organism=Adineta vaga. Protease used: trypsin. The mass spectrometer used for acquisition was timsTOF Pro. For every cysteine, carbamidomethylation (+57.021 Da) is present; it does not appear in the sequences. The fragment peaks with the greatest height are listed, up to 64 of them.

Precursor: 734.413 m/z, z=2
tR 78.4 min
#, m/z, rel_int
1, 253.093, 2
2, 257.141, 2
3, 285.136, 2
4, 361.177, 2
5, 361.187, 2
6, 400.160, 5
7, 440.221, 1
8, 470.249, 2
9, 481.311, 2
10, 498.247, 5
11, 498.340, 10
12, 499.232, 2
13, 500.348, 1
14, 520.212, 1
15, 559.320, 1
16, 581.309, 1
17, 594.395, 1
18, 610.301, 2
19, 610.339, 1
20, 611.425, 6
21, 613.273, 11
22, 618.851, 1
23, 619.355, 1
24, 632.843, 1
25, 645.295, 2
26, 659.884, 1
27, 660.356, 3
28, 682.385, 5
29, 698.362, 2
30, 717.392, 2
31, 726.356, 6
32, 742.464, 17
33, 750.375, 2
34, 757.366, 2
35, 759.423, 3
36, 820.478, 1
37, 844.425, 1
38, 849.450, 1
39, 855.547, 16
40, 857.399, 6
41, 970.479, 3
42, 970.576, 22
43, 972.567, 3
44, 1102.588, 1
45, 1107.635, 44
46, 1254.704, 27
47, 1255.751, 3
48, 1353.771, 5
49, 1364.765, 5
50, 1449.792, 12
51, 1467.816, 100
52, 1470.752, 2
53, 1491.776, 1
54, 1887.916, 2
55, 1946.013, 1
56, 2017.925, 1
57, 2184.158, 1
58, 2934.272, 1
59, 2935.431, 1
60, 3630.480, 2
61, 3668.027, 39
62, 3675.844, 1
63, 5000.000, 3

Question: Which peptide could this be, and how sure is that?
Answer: NVFHDIMIPLIR
P(correct): 99%
Other possibilities: -

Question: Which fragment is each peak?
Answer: int. HD = 253.093; int. FH-CO = 257.141; int. FH = 285.136; b3 = 361.187; int. FHD = 400.160; a4 = 470.249; y4-NH3 = 481.311; b4 = 498.247; y4 = 498.340; int. VFHD = 499.232; y5-NH3 = 594.395; y5 = 611.425; b5 = 613.273; y10-H2O++ = 618.851; y10-H2O++ 13C = 619.355; a6 = 698.362; b6 = 726.356; y6 = 742.464; y7 = 855.547; b7 = 857.399; b8 = 970.479; y8 = 970.576; y9 = 1107.635; y10 = 1254.704; y11 = 1353.771; parent = 1467.816

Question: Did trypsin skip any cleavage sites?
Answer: No missed cleavages.